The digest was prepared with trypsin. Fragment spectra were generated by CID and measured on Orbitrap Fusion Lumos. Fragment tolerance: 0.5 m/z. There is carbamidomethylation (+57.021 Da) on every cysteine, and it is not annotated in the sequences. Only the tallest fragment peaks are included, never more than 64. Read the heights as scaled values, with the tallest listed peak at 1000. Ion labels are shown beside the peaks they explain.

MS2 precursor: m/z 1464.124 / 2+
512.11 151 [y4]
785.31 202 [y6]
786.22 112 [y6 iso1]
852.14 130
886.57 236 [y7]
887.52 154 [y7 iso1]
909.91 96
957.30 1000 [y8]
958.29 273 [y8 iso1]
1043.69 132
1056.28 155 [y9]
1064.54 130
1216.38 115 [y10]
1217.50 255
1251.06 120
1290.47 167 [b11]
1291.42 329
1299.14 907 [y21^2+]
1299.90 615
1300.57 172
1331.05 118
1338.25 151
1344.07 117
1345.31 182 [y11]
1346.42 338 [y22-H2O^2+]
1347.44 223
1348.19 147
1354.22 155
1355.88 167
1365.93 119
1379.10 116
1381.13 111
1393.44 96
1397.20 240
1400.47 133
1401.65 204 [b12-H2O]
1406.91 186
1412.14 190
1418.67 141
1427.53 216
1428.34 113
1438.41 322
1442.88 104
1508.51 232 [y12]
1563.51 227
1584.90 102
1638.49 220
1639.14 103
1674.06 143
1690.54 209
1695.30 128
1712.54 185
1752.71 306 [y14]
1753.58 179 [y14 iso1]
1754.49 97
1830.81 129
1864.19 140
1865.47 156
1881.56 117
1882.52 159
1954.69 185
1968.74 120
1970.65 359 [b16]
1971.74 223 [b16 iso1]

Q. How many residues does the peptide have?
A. The peptide has 24 residues.

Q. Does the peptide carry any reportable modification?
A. None.

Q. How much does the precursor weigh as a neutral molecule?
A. Neutral mass: 2926.233 Da; formula: (m/z − 1.00728) × 2.

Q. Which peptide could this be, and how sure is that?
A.
1. GCLPNLNMFQDEYECVATCIYSSR: 99%

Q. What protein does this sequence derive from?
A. BPTI/Kunitz inhibitor domain-containing protein (PIBRA_LOCUS3192, A0A9P0T557, Pieris brassicae), residues 17 to 40 (shared; other genes: 1).

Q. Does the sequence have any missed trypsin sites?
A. Zero.

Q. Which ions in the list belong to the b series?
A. b11 and b16.

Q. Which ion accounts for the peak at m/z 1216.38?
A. You are looking at y10 at m/z 1216.38, which corresponds to the last 10 residues (CVATCIYSSR), charge 1+.